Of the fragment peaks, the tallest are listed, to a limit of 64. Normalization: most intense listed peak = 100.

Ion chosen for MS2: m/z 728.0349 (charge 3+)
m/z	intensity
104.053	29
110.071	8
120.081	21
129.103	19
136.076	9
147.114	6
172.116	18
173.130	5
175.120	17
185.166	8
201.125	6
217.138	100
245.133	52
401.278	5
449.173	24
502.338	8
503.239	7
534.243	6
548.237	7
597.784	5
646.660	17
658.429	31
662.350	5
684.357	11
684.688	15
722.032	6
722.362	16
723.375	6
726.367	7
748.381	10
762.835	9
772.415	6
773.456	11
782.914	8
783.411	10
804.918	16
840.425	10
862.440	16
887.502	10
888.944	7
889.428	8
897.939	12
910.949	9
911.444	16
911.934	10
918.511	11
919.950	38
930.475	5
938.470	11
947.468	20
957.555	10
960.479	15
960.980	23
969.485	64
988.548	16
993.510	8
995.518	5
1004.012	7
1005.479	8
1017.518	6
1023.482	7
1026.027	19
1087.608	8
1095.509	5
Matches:
#1 MLVDDLGDVVVTNDGVTILR with a potassium ion in place of a proton (+37.956 Da) (unlocalised) (90%)
Peak annotations:
104.053	29	imm M
110.071	8	?
120.081	21	?
129.103	19	?
136.076	9	?
147.114	6	?
172.116	18	?
173.130	5	internal VT-CO
175.120	17	y1
185.166	8	?
201.125	6	internal VT
217.138	100	a2
245.133	52	b2
401.278	5	?
449.173	24	?
502.338	8	y4
503.239	7	?
534.243	6	?
548.237	7	?
597.784	5	?
646.660	17	y18^3
658.429	31	y6
662.350	5	?
684.357	11	y19^3
684.688	15	y19^3 M+1
722.032	6	precursor-H2O^3
722.362	16	precursor-NH3^3
723.375	6	?
726.367	7	?
748.381	10	y14^2
762.835	9	?
772.415	6	?
773.456	11	y7
782.914	8	?
783.411	10	?
804.918	16	y15^2
840.425	10	?
862.440	16	y16^2
887.502	10	y8
888.944	7	?
889.428	8	?
897.939	12	?
910.949	9	y17-H2O^2
911.444	16	y17-NH3^2
911.934	10	?
918.511	11	?
919.950	38	y17^2
930.475	5	?
938.470	11	?
947.468	20	?
957.555	10	?
960.479	15	y18-H2O^2
960.980	23	y18-NH3^2
969.485	64	y18^2
988.548	16	y9
993.510	8	?
995.518	5	?
1004.012	7	?
1005.479	8	?
1017.518	6	y19-NH3^2
1023.482	7	?
1026.027	19	y19^2
1087.608	8	y10
1095.509	5	?

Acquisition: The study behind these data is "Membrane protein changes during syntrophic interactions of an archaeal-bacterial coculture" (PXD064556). The study's record names Nitratidesulfovibrio vulgaris str. Hildenborough and Methanococcus maripaludis S2. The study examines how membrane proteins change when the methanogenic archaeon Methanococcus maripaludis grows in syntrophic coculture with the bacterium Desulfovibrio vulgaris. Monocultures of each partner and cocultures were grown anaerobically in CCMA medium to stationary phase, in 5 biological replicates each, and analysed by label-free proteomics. The sample: material: whole cells; medium: CCMA medium, anaerobic, 37 °C; time: stationary phase. Protease used: trypsin. The peptide ions were fragmented by HCD; the mass spectrometer was Orbitrap Exploris 480.